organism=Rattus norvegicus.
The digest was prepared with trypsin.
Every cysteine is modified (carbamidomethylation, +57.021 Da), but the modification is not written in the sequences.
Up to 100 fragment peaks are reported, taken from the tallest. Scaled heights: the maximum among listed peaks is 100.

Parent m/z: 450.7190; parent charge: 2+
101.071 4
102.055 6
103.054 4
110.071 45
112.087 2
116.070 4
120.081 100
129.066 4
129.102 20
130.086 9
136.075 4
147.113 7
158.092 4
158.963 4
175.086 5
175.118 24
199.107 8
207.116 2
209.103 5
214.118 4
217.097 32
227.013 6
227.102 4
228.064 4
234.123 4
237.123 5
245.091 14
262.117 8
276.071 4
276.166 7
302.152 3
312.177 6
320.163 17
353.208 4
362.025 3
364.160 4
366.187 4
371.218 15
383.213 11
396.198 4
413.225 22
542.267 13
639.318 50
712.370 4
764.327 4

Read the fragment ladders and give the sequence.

The precursor ion (m/z 450.7190, charge 2+) has a neutral mass of 899.423 Da.

We read the y series from the C-terminus, starting from water plus a proton (19.018):
y1 175.118: +156.100 = R
y2 276.166: +101.048 = T
y3 413.225: +137.059 = H
y4 542.267: +129.042 = E
y5 639.318: +97.051 = P
Mass difference, last y ion to MH+: 261.11 = maybe F + N; order not shown

Combined: <gap 261.11>PEHTR. These steps give only the mass of each gap.

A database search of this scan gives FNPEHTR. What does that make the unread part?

261.11: FN, 261.111 by calculation
The peptide's calculated mass is 899.425 Da.

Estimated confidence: high, 99%
Peak identities:
175.12 → y1+
276.17 → y2+
413.23 → y3+
542.27 → y4+
639.32 → y5+
320.16 → y5++
262.12 → b2+
158.09 → y1-NH3+
396.20 → y3-NH3+
245.09 → b2-NH3+
234.12 → a2+
199.11 → int. PE-CO
227.10 → int. PE
364.16 → int. PEH
102.06 → imm. E
110.07 → imm. H
112.09 → imm. R-NH3
120.08 → imm. F